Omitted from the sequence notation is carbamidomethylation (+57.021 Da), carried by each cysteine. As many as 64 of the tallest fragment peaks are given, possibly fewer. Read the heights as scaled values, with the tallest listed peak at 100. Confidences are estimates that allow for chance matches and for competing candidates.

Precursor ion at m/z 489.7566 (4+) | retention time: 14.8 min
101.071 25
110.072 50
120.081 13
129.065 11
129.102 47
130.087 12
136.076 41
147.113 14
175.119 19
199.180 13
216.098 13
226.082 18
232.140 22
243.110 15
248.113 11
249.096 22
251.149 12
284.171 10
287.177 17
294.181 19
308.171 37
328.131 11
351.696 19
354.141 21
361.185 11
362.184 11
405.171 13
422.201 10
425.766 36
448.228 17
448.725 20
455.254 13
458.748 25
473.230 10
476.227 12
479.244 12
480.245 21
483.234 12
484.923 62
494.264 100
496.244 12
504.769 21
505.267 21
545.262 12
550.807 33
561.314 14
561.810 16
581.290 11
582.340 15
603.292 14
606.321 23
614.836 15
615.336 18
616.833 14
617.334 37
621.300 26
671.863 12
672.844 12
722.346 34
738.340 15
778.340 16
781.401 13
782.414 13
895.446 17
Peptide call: QHLGGSQQLLNYKQEGR
Confidence: high
Modifications: none
Molecular formula: C83H134N28O27
Error: -0.0 ppm
Intensity explained: 20%
Bond coverage: 4 of 16
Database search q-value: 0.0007
Protein: Semenogelin-2 (SEMG2, Q02383)
Location: 98-114
Protein's organism: Homo sapiens
Neutral mass: 1954.997 Da
Order taken from the database: Q1-Y12, K13-Q14
Matched peaks: 101.071 is a1, 110.072 is Imm-H, 136.076 is Imm-Y, 175.119 is y1, 232.140 is y2, 248.113 is b2-H2O, 249.096 is b2-NH3, 361.185 is y3, 362.184 is b3-NH3, 476.227 is b5-NH3, 617.334 is y5

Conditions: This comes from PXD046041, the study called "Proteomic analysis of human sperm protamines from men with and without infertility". The biological source of the sample is Homo sapiens. Experimental condition: material: sperm; extract: acid-extracted protamines, gel bands of protamine 1 and 2. The digesting enzyme was trypsin. The instrument in this experiment was Orbitrap Fusion Lumos.